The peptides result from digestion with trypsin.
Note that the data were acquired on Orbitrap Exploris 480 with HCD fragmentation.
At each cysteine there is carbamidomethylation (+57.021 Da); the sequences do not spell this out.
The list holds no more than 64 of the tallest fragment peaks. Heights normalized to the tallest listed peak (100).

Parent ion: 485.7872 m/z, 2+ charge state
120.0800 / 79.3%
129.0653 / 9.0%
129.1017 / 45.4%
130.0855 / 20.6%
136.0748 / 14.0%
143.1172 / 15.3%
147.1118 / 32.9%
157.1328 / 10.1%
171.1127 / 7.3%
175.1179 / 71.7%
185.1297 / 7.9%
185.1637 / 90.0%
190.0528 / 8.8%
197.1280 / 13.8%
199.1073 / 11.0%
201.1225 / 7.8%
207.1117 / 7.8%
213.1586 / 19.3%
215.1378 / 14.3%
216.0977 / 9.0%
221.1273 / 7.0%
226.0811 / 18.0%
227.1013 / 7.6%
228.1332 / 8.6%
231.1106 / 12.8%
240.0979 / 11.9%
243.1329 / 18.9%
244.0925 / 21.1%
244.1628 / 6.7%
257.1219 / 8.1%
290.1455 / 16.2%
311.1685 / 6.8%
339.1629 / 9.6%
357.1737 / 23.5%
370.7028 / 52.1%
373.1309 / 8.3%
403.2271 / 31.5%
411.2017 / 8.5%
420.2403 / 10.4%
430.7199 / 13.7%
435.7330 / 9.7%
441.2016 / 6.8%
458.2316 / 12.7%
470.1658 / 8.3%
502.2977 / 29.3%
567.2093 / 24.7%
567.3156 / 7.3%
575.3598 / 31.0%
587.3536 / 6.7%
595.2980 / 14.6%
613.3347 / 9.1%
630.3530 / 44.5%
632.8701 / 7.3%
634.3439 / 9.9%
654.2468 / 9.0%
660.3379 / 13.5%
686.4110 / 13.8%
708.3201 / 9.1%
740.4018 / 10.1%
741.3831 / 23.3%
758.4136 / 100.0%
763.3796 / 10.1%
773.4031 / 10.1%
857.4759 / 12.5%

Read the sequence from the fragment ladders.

The precursor, m/z 485.7872 with charge state 2+, has neutral mass 969.560 Da.

Here is the y series, read from the C-terminus and starting from water plus a proton (19.018):
y1 175.1179: +156.1001 = R
y2 290.1455: +115.0276 = D
y3 403.2271: +113.0816 = L/I
y4 502.2977: +99.0706 = V
y5 630.3530: +128.0553 = Q
y6 758.4136: +128.0606 = Q
y7 857.4759: +99.0623 = V
Delta (MH+ - last y): 113.09 = L/I

LVQQVIDR matches; calculated mass 969.561 Da. The steps do not tell L from I, so the letters chosen there are not shown by the ladders.

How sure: 0.99
Interpreted peaks: 758.4136 is y6 | 185.1637 is a2 | 175.1179 is y1 | 370.7028 is y6-H2O(2+) | 630.3530 is y5 | 403.2271 is y3 | 502.2977 is y4 | 741.3831 is y6-NH3 | 213.1586 is b2 | 290.1455 is y2 | 857.4759 is y7 | 420.2403 is y7-H2O(2+) | 740.4018 is y6-H2O | 613.3347 is y5-NH3 | 228.1332 is VQ internal | 257.1219 is QQ internal